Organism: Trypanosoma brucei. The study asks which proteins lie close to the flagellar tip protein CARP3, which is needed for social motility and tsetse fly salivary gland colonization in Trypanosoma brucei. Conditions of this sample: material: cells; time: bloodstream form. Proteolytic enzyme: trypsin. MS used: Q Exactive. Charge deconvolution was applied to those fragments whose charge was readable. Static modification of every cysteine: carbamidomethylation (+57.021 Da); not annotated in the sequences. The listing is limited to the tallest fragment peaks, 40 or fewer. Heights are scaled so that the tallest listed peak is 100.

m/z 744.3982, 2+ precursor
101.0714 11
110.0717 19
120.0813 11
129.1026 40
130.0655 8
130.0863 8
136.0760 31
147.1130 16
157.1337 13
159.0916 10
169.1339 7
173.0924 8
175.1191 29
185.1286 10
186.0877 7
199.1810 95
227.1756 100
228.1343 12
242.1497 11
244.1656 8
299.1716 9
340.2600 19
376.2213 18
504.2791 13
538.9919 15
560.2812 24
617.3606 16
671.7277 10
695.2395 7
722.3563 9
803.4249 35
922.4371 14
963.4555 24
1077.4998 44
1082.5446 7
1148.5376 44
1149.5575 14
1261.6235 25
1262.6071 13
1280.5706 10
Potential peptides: {"IIIANCGELQTQK": "99%"}
Molecular formula: C63H110N18O21S
Mass error: +0.3 ppm
Bond coverage: 9 of 12
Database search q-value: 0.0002
Observed mass: 1486.782 Da
Order not fixed by the main ion series: G7-E8, T11-Q12
Identified fragments: imm. Q at 101.0714; y1-H2O+ at 129.1026; y1-NH3+ at 130.0863; y1+ at 147.1130; int IA-CO at 157.1337; int IA at 185.1286; int AN at 186.0877; a2+ at 199.1810; b2+ at 227.1756; int LQ at 242.1497; int IAN at 299.1716; b3+ at 340.2600; y3+ at 376.2213; y4+ at 504.2791; y5+ at 617.3606; y7+ at 803.4249; y8+ at 963.4555; y9+ at 1077.4998; y10+ at 1148.5376; y11+ at 1261.6235